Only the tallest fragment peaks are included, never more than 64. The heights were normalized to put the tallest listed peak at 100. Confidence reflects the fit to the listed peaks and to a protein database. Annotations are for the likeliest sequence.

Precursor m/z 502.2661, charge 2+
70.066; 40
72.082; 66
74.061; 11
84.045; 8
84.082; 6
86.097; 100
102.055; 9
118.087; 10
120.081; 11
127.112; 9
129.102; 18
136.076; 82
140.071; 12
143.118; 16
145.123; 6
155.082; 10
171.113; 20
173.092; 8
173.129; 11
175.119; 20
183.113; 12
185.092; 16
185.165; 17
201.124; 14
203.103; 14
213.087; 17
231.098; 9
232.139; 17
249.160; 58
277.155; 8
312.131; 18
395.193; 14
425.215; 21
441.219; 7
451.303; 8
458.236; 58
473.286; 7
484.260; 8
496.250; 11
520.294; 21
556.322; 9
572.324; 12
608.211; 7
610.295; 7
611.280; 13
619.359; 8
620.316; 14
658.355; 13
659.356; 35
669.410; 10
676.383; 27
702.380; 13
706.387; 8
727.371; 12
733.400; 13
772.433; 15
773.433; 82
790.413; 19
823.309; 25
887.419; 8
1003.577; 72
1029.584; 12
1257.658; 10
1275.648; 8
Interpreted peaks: Imm-P = 70.066, Imm-V = 72.082, Imm-T = 74.061, Imm-E-H2O = 84.045, Imm-L/I = 86.097, a_1 = 102.055, y_1 = 175.119, a_2 = 203.103, b_2-H2O = 213.087, b_2 = 231.098, y_4 = 520.294, y_5 = 619.359, y_6-NH3 = 659.356, y_6 = 676.383, y_7 = 773.433
Suggested sequence: ETPGVTIMR
Estimated confidence: 99%
Formula: C42H74N12O14S
Calculated mass: 1002.5168 Da
Precursor error: +0.8 ppm
Explained intensity: 37%
Bonds covered: 5 of 8
Organism: Homo sapiens

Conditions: Sample species: Homo sapiens. Sample conditions: extract: MHC class I immunoprecipitated peptides. Digestion: none; peptides measured without protease treatment. Acquisition was done on orbitrap.